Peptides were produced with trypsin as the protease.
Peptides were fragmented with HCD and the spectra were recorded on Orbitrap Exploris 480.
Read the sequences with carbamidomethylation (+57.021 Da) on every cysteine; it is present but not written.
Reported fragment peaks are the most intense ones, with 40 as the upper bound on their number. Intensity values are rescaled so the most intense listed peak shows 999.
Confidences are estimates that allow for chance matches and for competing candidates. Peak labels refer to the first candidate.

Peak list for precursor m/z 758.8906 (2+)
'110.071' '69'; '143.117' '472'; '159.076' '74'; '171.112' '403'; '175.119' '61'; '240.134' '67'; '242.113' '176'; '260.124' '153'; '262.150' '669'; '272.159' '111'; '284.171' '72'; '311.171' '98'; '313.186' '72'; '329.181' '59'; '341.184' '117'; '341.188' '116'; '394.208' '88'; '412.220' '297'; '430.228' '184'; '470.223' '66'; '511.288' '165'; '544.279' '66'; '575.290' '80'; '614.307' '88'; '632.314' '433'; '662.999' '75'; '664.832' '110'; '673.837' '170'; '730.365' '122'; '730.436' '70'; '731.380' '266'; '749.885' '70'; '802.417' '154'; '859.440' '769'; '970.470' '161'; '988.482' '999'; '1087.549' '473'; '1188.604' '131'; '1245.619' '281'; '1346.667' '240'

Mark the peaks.
284.171 [y2], 341.188 [y3], 575.290 [y5], 632.314 [y6], 731.380 [y7], 802.417 [y8], 859.440 [y9], 988.482 [y10], 1087.549 [y11], 544.279 [y11++], 1188.604 [y12], 1245.619 [y13], 1346.667 [y14], 673.837 [y14++], 171.112 [b2], 272.159 [b3], 329.181 [b4], 430.228 [b5], 970.470 [y10-H2O], 614.307 [y13-H2O++], 664.832 [y14-H2O++], 311.171 [b4-H2O], 412.220 [b5-H2O], 511.288 [b6-H2O], 143.117 [a2], 749.885 [precursor-H2O++], 159.076 [internal-TG], 242.113 [internal-TGT-H2O], 260.124 [internal-TGT], 110.071 [immonium H]

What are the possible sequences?
AVTGTVEGAVGYAGHK
Estimated probability: 99%

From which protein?
Seed biotin-containing protein SBP65 (HID58_016451, A0ABQ8DMY3, Brassica napus), residues 520 to 535 (shared; other genes: 2).

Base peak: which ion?
Assignment for m/z 988.482: y10, i.e. the last 10 residues (EGAVGYAGHK), charge 1+.

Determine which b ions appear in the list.
b2, b3, b4 and b5.

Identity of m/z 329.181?
The ion observed at m/z 329.181 is b4. It represents the first 4 residues (AVTG), charge 1+.